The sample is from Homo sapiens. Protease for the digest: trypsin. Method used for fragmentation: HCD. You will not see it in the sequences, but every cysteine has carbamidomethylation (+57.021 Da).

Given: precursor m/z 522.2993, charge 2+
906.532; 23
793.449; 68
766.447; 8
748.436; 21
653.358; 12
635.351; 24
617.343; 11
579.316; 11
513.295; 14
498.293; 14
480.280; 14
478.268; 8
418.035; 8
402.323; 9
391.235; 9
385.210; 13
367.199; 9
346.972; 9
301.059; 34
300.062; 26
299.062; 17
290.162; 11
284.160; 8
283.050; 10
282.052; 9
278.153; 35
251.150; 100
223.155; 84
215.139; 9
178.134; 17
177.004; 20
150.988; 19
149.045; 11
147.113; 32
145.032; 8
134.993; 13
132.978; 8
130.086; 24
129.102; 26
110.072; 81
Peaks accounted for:
* 147.113 = y1
* 278.153 = y2
* 391.235 = y3
* 478.268 = y4
* 579.316 = y5
* 290.162 = y5(2+)
* 793.449 = y7
* 906.532 = y8
* 251.150 = b2
* 653.358 = b6
* 766.447 = b7
* 129.102 = y1-H2O
* 130.086 = y1-NH3
* 635.351 = b6-H2O
* 748.436 = b7-H2O
* 223.155 = a2
* 513.295 = prec-H2O(2+)
* 215.139 = internal LT
* 110.072 = imm. H
Proposed peptide: HLTLTSIMK
Reliability: 99%
Calculated monoisotopic mass: 1042.5845 Da; Mass error: -0.4 ppm; Order not shown by the fragments: T3-L4